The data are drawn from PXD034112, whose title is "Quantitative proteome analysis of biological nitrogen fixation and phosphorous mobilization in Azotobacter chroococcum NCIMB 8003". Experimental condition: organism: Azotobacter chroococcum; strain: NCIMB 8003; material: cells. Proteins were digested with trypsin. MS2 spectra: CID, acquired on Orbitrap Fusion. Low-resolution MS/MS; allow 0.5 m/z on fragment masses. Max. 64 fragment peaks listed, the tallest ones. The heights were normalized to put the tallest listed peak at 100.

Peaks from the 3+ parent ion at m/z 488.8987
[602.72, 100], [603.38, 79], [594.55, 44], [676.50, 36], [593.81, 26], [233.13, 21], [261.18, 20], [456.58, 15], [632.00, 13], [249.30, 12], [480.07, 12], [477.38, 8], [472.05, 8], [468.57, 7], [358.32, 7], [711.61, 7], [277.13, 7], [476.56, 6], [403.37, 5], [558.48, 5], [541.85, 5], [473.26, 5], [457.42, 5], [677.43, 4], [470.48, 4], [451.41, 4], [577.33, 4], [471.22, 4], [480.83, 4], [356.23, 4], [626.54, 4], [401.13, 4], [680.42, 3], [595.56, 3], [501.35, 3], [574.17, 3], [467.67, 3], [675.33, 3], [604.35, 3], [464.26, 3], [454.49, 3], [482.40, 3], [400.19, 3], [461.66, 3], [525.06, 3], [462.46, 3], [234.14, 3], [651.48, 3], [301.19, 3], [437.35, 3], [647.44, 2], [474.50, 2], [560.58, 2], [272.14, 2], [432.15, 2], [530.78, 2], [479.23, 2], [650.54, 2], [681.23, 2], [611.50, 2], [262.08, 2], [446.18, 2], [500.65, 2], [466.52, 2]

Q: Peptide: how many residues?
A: The peptide is 13 residues long.

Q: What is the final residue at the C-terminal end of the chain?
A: Residue: arginine (R).

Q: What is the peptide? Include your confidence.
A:
* LFGSDDDDKPAER (prob. 0.99)

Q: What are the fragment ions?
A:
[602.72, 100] y11^2, [603.38, 79] unassigned, [594.55, 44] unassigned, [676.50, 36] y12^2, [593.81, 26] y11-H2O^2, [233.13, 21] a2, [261.18, 20] b2, [456.58, 15] unassigned, [632.00, 13] unassigned, [249.30, 12] unassigned, [480.07, 12] unassigned, [477.38, 8] unassigned, [472.05, 8] y4, [468.57, 7] unassigned, [358.32, 7] unassigned, [711.61, 7] unassigned, [277.13, 7] unassigned, [476.56, 6] unassigned, [403.37, 5] unassigned, [558.48, 5] unassigned, [541.85, 5] unassigned, [473.26, 5] unassigned, [457.42, 5] unassigned, [677.43, 4] unassigned, [470.48, 4] unassigned, [451.41, 4] unassigned, [577.33, 4] unassigned, [471.22, 4] unassigned, [480.83, 4] unassigned, [356.23, 4] unassigned, [626.54, 4] unassigned, [401.13, 4] unassigned, [680.42, 3] unassigned, [595.56, 3] unassigned, [501.35, 3] unassigned, [574.17, 3] unassigned, [467.67, 3] unassigned, [675.33, 3] unassigned, [604.35, 3] unassigned, [464.26, 3] unassigned, [454.49, 3] unassigned, [482.40, 3] unassigned, [400.19, 3] unassigned, [461.66, 3] unassigned, [525.06, 3] unassigned, [462.46, 3] unassigned, [234.14, 3] unassigned, [651.48, 3] unassigned, [301.19, 3] unassigned, [437.35, 3] unassigned, [647.44, 2] unassigned, [474.50, 2] unassigned, [560.58, 2] unassigned, [272.14, 2] unassigned, [432.15, 2] unassigned, [530.78, 2] unassigned, [479.23, 2] unassigned, [650.54, 2] unassigned, [681.23, 2] unassigned, [611.50, 2] unassigned, [262.08, 2] unassigned, [446.18, 2] unassigned, [500.65, 2] unassigned, [466.52, 2] unassigned

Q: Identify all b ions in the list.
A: b2.